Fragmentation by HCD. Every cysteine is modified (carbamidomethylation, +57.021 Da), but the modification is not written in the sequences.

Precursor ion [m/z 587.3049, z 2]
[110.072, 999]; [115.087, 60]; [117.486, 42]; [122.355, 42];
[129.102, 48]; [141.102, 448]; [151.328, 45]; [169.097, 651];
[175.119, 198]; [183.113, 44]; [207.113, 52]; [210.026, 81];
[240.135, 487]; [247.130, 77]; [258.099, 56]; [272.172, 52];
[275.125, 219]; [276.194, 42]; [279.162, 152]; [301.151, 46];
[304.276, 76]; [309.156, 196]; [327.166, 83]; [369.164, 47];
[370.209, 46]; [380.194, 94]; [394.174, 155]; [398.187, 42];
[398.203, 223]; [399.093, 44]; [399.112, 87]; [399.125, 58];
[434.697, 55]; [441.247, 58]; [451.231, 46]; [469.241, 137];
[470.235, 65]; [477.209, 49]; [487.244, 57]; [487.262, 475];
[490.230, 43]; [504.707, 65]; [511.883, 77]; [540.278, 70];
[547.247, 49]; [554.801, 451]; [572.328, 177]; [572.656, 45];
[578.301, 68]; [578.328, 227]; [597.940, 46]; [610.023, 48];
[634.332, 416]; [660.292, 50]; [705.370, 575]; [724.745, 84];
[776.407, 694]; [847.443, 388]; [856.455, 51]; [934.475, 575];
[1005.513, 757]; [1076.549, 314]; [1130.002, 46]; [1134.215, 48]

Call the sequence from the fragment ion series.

At charge 2+, a precursor m/z of 587.3049 gives a neutral mass of 1172.595 Da.

y-ion ladder, read starting at the C-terminus, from H2O plus a proton (19.018):
y1 175.119: +156.101 = R
y(n) 487.262: +312.143 = an unread stretch
y(n) 634.332: +147.070 = F
y(n) 705.370: +71.038 = A
y(n) 776.407: +71.037 = A
y(n) 847.443: +71.036 = A
y(n) 934.475: +87.032 = S
y(n) 1005.513: +71.038 = A
y(n) 1076.549: +71.036 = A
MH+ - last y ion: 97.05 = P

b fragments, read from the N-terminus, starting with one proton (1.007):
b2 169.097: +168.090 = possibly A + P
b3 240.135: +71.038 = A
b4 327.166: +87.031 = S
b5 398.203: +71.037 = A
b6 469.241: +71.038 = A
b7 540.278: +71.037 = A

From these steps alone: PAASAAAF<gap 312.143>R.

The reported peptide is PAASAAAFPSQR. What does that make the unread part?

The gap of 312.143 is PSQ, calculated 312.143.
Calculated mass 1172.594 Da; observed 1172.595 Da.

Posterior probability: 0.99
Peak annotations: 141.102 = a2, 169.097 = b2, 175.119 = y1, 240.135 = b3, 301.151 = internal AASA, 309.156 = b4-18, 327.166 = b4, 370.209 = a5, 380.194 = b5-18, 398.203 = b5, 441.247 = a6, 451.231 = b6-18, 469.241 = b6, 470.235 = y4-17, 487.262 = y4, 540.278 = b7, 578.301 = p-18(2+), 634.332 = y5, 705.370 = y6, 776.407 = y7, 847.443 = y8, 934.475 = y9, 1005.513 = y10, 1076.549 = y11